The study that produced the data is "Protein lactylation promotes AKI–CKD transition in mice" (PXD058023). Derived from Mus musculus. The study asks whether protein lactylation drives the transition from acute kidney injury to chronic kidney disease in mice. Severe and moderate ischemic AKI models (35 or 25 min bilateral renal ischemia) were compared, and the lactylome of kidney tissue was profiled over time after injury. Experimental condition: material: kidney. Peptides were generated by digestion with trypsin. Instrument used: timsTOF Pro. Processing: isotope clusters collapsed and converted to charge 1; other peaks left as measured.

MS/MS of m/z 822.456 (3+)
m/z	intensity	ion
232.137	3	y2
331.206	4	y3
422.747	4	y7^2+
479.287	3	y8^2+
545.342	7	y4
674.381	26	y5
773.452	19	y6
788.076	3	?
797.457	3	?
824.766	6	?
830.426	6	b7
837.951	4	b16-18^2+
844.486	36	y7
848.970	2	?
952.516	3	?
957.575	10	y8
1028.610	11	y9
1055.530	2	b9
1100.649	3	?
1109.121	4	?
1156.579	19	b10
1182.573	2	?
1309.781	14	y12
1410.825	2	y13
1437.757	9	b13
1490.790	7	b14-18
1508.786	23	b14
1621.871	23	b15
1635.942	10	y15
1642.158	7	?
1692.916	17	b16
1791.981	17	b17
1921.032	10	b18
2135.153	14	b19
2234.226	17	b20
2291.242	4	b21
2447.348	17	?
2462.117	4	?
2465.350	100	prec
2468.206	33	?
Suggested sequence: FHTPISFPQTPLAALAVEK[hydroxyisobutyryl]VGR
Probability: 90%
Other contenders: -
Modified residues: hydroxyisobutyrylation on K19
Chemical formula: C115H181N29O31
Calculated mass: 2464.3478 Da
Share of listed intensity explained: 83%
Bond coverage: 12 of 21
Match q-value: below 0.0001
Protein match: Novel Thioesterase superfamily domain and Saposin A-type domain containing protein (0610012H03Rik) (Them7, Q9DCP4)
Protein positions: 122-143
Protein's organism: Mus musculus
Observed mass: 2464.346 Da